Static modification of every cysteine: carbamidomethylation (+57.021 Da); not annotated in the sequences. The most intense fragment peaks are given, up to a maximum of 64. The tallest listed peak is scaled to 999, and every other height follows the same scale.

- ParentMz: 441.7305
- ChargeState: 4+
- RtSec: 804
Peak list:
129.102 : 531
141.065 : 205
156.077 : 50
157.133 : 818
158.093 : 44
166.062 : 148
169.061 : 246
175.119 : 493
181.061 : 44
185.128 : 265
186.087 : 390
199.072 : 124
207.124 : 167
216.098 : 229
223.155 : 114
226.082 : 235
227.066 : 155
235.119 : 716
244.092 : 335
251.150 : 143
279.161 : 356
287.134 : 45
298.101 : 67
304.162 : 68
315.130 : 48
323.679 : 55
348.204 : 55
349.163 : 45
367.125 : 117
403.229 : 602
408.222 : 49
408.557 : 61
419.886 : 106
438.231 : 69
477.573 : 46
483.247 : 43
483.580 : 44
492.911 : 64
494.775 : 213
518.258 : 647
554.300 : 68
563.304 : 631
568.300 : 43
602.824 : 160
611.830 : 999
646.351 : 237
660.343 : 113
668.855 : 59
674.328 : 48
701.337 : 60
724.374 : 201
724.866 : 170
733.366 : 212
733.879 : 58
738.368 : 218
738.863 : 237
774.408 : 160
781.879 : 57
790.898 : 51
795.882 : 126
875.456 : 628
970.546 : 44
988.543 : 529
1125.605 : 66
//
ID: LANENPHLTQKDVER
Reliability: near certain, 99%
Not ruled out: none close
Chemical formula: C74H122N24O26 | Mass error: -1.9 ppm | Matched intensity: 76% | Backbone bonds with an ion: 13 of 14
Fragment assignments: 175.119 -> y_1; 304.162 -> y_2; 403.229 -> y_3; 518.258 -> y_4; 646.351 -> y_5; 323.679 -> y_5++; 774.408 -> y_6; 875.456 -> y_7; 438.231 -> y_7++; 988.543 -> y_8; 494.775 -> y_8++; 1125.605 -> y_9; 563.304 -> y_9++; 611.830 -> y_10++; 408.222 -> y_10+++; 668.855 -> y_11++; 733.366 -> y_12++; 185.128 -> b_2; 158.093 -> y_1-NH3; 287.134 -> y_2-NH3; 554.300 -> y_9-H2O++; 602.824 -> y_10-H2O++; 660.343 -> y_11-NH3++; 724.374 -> y_12-H2O++; 724.866 -> y_12-NH3++; 781.879 -> y_13-NH3++; 157.133 -> a_2; 186.087 -> internal AN; 207.124 -> internal PH-CO; 216.098 -> internal NE-CO; 223.155 -> internal HL-CO; 226.082 -> internal NE-H2O; 235.119 -> internal PH; 244.092 -> internal NE; 251.150 -> internal HL; 315.130 -> internal ANE; 348.204 -> internal PHL; 349.163 -> internal NPH; 408.557 -> y_10+++ isotope

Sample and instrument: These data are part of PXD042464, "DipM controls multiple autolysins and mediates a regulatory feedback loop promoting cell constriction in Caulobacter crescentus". This sample is of Caulobacter vibrioides origin. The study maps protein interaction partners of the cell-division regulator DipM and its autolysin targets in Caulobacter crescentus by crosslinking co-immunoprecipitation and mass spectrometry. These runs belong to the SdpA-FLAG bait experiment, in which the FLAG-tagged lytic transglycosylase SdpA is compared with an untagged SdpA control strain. Conditions of this sample: strain: NA1000 derivative; material: cells; extract: anti-FLAG co-immunoprecipitation after formaldehyde crosslinking. Proteins were cut into peptides with trypsin. Setup: Q Exactive Plus, HCD.